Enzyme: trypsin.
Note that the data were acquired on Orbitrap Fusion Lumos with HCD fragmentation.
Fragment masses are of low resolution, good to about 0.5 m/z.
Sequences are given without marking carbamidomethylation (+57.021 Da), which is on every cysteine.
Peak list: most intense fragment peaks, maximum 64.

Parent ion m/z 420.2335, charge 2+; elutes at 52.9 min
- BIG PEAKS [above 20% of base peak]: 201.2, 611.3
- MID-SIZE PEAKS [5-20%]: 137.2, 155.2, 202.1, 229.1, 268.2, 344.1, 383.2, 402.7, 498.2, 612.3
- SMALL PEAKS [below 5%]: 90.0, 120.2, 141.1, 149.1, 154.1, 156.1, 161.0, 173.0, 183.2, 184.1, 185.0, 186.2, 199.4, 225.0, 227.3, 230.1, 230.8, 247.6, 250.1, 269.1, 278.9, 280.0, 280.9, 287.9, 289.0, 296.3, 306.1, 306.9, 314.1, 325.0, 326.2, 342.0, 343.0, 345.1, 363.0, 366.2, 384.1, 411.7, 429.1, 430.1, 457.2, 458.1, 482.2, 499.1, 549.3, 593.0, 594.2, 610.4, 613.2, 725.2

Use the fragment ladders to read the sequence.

Given a precursor m/z of 420.2335 and a charge of 2+, the neutral mass equals 838.452 Da.

y series, C-terminal residue first, counted from water plus a proton (19.018):
y 155.2: +136.2 = residues not identified by this step
y 268.2: +113.0 = L/I
y 383.2: +115.0 = D
y 498.2: +115.0 = D
y 611.3: +113.1 = L/I
Last y ion to MH+: 228.2 = a gap that may be D + L/I, or E + V, or M + P, or N + N (this step gives no order)

What the steps support is [228.2 Da]LDDL[136.2 Da]; they leave the rest open. Any L could be I.

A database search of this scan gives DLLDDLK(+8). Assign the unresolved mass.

DL accounts for the 228.2 gap (calc. 228.111).
K(+8) accounts for the 136.2 gap (calc. 136.109).
Its calculated mass is 838.453 Da, and the precursor gives 838.452.

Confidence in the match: secure
Annotated peaks: 137.2: y1-H2O | 155.2: y1 | 201.2: a2 | 229.1: b2 | 268.2: y2 | 383.2: y3 | 384.1: y3 iso1 | 429.1: a4 | 498.2: y4 | 499.1: y4 iso1 | 611.3: y5 | 612.3: y5 iso1